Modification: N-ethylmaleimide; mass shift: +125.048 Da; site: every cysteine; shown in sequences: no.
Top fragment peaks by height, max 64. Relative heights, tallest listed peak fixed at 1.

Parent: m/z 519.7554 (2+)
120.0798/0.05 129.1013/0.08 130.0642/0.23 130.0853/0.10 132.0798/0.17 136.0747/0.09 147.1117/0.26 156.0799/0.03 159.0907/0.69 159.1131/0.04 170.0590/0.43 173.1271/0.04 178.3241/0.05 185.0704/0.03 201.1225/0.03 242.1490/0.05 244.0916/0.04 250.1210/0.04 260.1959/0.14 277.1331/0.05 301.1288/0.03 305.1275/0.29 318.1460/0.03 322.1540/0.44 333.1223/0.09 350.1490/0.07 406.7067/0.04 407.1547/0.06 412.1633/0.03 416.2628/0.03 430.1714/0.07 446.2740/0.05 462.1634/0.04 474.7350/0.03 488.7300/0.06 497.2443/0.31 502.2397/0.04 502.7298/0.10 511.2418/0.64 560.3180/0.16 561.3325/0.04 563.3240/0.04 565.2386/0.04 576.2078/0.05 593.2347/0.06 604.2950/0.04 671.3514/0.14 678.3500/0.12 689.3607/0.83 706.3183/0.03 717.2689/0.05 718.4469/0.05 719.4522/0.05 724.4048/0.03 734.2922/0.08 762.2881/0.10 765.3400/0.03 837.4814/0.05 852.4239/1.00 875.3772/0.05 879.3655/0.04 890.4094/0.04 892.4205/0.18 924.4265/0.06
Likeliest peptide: WYENWIK (firm)
Modifications: none | Mass error: -0.8 ppm | Explained intensity: 62% | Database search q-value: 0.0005 | Precursor neutral mass: 1037.496 Da | Residues the ladder does not order: none
Fragment matches: 147.1117 [y(1)] | 260.1959 [y(2)] | 446.2740 [y(3)] | 560.3180 [y(4)] | 689.3607 [y(5)] | 852.4239 [y(6)] | 350.1490 [b(2)] | 593.2347 [b(4)] | 129.1013 [y(1)-H2O] | 130.0853 [y(1)-NH3] | 671.3514 [y(5)-H2O] | 576.2078 [b(4)-NH3] | 762.2881 [b(5)-NH3] | 875.3772 [b(6)-NH3] | 322.1540 [a(2)] | 565.2386 [a(4)] | 511.2418 [parent-NH3(2+)] | 244.0916 [int EN] | 301.1288 [int NW] | 407.1547 [int YEN] | 412.1633 [int ENW-H2O] | 430.1714 [int ENW] | 136.0747 [Y immonium] | 159.0907 [W immonium]

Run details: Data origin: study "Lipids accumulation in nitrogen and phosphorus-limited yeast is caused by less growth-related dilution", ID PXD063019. Organisms in this study: Yarrowia lipolytica and Rhodotorula toruloides. Conditions of this sample: strain: IFO0880; material: cells; method: label-free data-dependent acquisition, Orbitrap Fusion Lumos. The digestion used trypsin. Acquired with HCD fragmentation.